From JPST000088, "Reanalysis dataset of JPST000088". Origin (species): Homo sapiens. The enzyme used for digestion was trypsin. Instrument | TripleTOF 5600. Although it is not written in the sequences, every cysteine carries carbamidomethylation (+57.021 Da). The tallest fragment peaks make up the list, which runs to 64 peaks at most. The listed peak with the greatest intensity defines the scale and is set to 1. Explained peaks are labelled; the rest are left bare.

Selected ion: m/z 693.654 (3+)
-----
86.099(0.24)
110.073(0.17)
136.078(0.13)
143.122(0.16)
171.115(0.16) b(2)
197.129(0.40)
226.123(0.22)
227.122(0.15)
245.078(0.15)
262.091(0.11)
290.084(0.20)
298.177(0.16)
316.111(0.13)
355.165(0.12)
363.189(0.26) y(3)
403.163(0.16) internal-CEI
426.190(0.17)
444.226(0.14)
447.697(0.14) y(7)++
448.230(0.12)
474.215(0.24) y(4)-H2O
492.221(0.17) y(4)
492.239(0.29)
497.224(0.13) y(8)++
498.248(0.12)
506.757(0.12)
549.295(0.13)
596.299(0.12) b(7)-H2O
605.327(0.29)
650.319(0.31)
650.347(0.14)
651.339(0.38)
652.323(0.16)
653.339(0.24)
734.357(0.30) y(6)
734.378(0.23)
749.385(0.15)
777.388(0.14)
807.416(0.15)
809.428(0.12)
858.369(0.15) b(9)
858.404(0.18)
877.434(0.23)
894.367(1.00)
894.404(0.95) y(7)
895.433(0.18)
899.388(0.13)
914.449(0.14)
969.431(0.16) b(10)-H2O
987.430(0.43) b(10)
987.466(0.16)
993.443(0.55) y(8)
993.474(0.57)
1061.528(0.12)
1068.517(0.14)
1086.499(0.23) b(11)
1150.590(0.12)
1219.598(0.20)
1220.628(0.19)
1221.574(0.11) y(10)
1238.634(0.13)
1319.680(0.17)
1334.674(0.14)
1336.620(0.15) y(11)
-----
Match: AVGDTVAEDEVVCEIETDK
Certainty: 0.99
Modified residues: only the fixed ones | Formula: C85H139N21O37S | Explained intensity: 32% | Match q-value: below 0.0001 | Protein: Dihydrolipoyllysine-residue succinyltransferase component of 2-oxoglutarate dehydrogenase complex, mitochondrial (DLST, P36957) | Protein positions: 92-110 | Order not shown by the fragments: A1-V2, G3-E8, E14-I15, T17-K19